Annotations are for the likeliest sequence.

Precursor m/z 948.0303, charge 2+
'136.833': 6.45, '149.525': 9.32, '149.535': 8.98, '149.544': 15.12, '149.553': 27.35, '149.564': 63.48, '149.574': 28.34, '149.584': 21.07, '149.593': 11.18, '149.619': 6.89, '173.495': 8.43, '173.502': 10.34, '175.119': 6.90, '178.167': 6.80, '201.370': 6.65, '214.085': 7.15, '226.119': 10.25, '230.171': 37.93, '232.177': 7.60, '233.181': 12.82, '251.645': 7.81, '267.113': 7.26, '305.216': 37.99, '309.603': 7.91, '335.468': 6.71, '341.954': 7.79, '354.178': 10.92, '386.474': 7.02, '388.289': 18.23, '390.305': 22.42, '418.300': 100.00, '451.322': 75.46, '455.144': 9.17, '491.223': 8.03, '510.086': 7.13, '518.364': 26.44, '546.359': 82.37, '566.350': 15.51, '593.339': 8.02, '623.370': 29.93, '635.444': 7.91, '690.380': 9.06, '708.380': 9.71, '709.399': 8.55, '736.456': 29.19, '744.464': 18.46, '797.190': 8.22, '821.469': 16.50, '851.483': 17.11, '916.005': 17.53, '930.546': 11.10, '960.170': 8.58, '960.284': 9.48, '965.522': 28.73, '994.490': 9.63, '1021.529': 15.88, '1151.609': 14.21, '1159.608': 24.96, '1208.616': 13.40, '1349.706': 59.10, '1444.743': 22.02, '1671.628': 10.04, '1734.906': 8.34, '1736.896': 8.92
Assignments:
451.32,y1 +K(+304.21)
566.35,y2 +D
623.37,y3 +G
736.46,y4 +L
851.48,y5 +D
965.52,y6 +N
1151.61,y7 +W
1349.71,y9 +PT
418.30,b1 +(+304.21)-L
546.36,b2 +Q
744.46,b4 +PT
930.55,b5 +W
1159.61,b7 +ND
1444.74,b10 +LGD
390.31,a1
518.36,a2
226.12,internal QP
305.22,cleaved tag
First choice: (+304.21)-LQPTWNDLGDK(+304.21) [very strong, 99%]
Modifications: a TMTpro tag on the N-terminus and a TMTpro tag on K11
Elemental formula: C73[13C]14H137N17[15N]4O25
Mass error: +0.8 ppm
From protein: Thioredoxin domain-containing protein 5 (Txndc5, Q91W90)
Order not fixed by the main ion series: P3-T4

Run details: The biological source of the sample is Mus musculus. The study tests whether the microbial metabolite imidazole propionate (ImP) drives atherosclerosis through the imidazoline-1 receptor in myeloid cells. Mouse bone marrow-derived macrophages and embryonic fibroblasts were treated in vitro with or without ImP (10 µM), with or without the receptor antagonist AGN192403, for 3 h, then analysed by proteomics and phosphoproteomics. Enzyme used for proteolysis: trypsin. Tandem mass spectra were obtained on Orbitrap Fusion by means of HCD fragmentation.